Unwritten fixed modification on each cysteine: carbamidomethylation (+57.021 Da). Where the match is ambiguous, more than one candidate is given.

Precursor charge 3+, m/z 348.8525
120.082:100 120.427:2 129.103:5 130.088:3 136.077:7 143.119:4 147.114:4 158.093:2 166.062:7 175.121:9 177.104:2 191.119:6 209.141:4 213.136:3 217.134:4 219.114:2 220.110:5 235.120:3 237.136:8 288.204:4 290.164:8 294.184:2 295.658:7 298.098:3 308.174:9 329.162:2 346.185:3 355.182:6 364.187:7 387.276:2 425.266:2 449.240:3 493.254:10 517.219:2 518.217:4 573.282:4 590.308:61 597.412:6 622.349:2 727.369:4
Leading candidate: FAVHPFNGR
Certainty: secure
Molecular formula: C49H69N15O11; Theoretical neutral mass: 1043.5301 Da; Error: +5.3 ppm; Intensity explained: 73%; Order not shown by the fragments: N7-G8
Annotation: 120.082 [F immonium], 590.308 [y5], 493.254 [y4], 175.121 [y1], 308.174 [internal AVH], 237.136 [internal VH], 295.658 [y5^2], 364.187 [y6^2], 191.119 [a2], 573.282 [y5-NH3], 727.369 [y6], 209.141 [internal VH-CO], 346.185 [y3], 235.120 [internal HP], 449.240 [y8^2], 158.093 [y1-NH3], 219.114 [b2], 329.162 [y3-NH3]

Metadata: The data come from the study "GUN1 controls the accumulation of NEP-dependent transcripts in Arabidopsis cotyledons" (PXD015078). The sample is from Arabidopsis thaliana. The enzyme used for digestion was trypsin. Spectra from Q Exactive.